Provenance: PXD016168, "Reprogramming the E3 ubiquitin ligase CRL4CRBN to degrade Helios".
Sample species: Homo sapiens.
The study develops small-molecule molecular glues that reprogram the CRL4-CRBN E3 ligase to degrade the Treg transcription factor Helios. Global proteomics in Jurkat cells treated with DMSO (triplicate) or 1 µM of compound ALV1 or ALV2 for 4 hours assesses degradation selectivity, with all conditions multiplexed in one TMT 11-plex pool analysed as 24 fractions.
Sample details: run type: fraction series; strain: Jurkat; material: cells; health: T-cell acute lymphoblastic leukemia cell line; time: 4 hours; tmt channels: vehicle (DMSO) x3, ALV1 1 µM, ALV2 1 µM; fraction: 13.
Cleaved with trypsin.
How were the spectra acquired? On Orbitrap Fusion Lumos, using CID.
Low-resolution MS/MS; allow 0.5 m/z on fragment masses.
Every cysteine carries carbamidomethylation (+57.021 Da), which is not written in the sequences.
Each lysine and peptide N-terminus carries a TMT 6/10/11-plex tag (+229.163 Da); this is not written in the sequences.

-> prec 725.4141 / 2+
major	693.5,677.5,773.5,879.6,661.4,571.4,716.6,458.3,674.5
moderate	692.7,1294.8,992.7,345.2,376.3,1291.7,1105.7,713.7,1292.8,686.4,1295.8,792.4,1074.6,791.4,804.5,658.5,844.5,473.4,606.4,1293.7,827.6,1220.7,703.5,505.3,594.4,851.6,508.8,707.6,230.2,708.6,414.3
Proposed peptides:
1. DLISDATEK [99%]
Modified residues: only the fixed ones | Mass error: +0.6 ppm | Explained intensity: 50% | Bond coverage: 8 of 8 | Protein match: Centrosome-associated protein 350 (CEP350, Q5VT06) | Species: Homo sapiens
Identified fragments: 345.2 is b1, 376.3 is y1, 458.3 is b2, 505.3 is y2, 571.4 is b3, 606.4 is y3, 658.5 is b4, 677.5 is y4, 716.6 is prec-18^2, 773.5 is b5, 792.4 is y5, 844.5 is b6, 879.6 is y6, 992.7 is y7, 1074.6 is b8, 1105.7 is y8